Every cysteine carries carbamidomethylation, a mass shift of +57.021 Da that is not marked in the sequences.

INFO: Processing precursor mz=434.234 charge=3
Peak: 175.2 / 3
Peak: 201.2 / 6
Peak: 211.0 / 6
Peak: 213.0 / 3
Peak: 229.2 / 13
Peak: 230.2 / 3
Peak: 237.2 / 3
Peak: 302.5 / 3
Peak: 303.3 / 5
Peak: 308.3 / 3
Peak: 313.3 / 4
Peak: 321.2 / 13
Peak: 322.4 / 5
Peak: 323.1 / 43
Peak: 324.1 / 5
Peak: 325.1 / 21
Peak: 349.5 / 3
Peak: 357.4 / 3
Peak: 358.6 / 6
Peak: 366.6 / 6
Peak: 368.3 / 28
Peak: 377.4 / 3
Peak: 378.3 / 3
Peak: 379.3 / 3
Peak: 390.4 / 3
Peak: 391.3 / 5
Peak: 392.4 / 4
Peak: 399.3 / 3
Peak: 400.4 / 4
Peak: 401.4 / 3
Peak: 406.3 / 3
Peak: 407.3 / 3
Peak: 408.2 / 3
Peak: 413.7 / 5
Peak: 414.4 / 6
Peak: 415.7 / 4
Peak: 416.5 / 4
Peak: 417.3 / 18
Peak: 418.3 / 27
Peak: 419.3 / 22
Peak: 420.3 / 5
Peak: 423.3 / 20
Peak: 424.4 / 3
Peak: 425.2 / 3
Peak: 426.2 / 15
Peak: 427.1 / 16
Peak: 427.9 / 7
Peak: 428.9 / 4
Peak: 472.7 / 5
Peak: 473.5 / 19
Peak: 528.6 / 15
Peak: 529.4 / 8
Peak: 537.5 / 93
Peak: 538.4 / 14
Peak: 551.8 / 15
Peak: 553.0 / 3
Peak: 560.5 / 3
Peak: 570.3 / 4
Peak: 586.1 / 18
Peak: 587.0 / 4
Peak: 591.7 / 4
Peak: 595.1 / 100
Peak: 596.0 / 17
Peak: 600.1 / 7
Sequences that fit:
  EDLDQVQKVAR (good)
Elemental formula: C54H93N17O20 | Intensity explained: 5% | Backbone bonds with an ion: 1 of 10 | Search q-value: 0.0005 | Protein: Coiled-coil domain-containing protein 7 (CCDC7, Q96M83) | Location: 372-382 | Organism: Homo sapiens
Peak labels: 473.5 y4 or b4, 528.6 b9^2+

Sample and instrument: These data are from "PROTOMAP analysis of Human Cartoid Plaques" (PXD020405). The sample comes from Homo sapiens. Sample details: material: carotid atherosclerotic plaque tissue; clinical group: carotid atherosclerosis; method: SDS-PAGE in-gel tryptic digest, label-free LC-MS/MS; fraction: gel band 19. Digestion enzyme: trypsin. Ion dissociation was performed by CID. Expect fragment mass errors of up to 0.5 m/z.